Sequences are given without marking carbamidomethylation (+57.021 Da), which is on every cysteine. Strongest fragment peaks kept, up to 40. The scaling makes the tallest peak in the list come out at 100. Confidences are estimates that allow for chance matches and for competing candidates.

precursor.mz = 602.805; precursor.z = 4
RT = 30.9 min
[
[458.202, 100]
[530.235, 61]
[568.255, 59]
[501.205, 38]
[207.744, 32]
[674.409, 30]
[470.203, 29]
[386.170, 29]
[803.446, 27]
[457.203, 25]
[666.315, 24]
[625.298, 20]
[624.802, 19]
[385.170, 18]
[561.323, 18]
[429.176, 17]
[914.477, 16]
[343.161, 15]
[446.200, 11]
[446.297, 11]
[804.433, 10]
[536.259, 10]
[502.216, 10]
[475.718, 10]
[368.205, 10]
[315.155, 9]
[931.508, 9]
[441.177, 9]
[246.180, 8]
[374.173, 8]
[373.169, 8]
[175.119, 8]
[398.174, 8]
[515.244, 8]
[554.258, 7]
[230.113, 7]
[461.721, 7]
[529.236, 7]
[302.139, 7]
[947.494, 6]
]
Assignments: 246.180 y2, 343.161 b7^2, 446.297 y4, 475.718 b9^2, 561.323 y5, 568.255 b11^2, 624.802 b12^2, 625.298 b12^2 isotope, 666.315 b13-18^2, 674.409 y6, 803.446 y7, 914.477 y8-17, 931.508 y8
Best hit: [Acetyl]-RGAGM[Oxidation]PGQHGQITQQELDTVVK
Certainty: 20%
Competing matches: [Acetyl]-RGAGMP[Oxidation]GQHGQITQQELDTVVK (10%)

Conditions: Organism(s): Homo sapiens. Digested with trypsin. Setup: Q Exactive HF, HCD.